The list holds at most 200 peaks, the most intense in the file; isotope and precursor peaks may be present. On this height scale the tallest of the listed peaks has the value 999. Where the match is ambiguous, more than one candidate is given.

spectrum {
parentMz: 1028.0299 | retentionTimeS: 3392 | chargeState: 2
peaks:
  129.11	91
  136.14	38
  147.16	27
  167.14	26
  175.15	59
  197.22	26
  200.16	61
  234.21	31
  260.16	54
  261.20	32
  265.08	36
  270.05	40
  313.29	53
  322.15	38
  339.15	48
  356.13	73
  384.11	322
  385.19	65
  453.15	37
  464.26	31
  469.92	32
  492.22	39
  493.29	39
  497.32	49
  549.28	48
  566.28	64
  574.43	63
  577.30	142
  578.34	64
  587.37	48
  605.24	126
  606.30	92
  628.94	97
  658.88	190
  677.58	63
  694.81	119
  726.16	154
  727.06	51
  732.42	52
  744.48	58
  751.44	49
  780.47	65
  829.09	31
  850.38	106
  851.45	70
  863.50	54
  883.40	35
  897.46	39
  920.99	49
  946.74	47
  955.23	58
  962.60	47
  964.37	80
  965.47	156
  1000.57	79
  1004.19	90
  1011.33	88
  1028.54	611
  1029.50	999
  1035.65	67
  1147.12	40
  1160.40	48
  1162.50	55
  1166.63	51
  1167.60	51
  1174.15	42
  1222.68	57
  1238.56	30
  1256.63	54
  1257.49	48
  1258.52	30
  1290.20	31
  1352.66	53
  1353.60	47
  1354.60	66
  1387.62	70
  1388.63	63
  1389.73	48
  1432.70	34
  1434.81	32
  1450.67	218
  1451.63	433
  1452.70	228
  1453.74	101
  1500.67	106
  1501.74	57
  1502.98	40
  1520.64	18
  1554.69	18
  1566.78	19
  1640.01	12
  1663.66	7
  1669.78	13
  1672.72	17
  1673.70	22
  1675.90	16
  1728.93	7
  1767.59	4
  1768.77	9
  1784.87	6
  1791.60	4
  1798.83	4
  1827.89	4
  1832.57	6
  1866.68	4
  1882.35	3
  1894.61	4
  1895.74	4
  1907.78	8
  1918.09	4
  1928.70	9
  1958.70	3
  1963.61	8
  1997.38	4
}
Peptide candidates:
1. KVTYIPPPPPDGEDNIFR, 0.99
Error: -1.0 ppm
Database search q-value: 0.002
Neutral mass: 2054.045 Da
Stretches of unproven order: K1-Y4, G12-D14, N15-I16
Annotation:
| m/z | ion |
|---|---|
| 136.14 | imm(Y) |
| 175.15 | y1 |
| 200.16 | a2 |
| 322.15 | y2 |
| 464.26 | a4 |
| 492.22 | b4 |
| 497.32 | b9++ |
| 549.28 | y4 |
| 577.30 | a5 |
| 587.37 | b5-H2O |
| 605.24 | b5 |
| 628.94 | y11++ |
| 677.58 | y12++ |
| 726.16 | y13++ |
| 850.38 | y7 |
| 851.45 | y7 13C |
| 965.47 | y8 |
| 1238.56 | y11-H2O |
| 1256.63 | y11 |
| 1257.49 | y11 13C |
| 1432.70 | y13-H2O |
| 1450.67 | y13 |

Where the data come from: This one is from Xenopus laevis. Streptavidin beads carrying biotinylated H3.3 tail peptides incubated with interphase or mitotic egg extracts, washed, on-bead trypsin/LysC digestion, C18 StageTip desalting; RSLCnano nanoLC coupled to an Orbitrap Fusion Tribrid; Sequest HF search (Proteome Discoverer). For digestion, trypsin was used. Spectra were acquired by HCD fragmentation. Fragment tolerance: 0.5 m/z.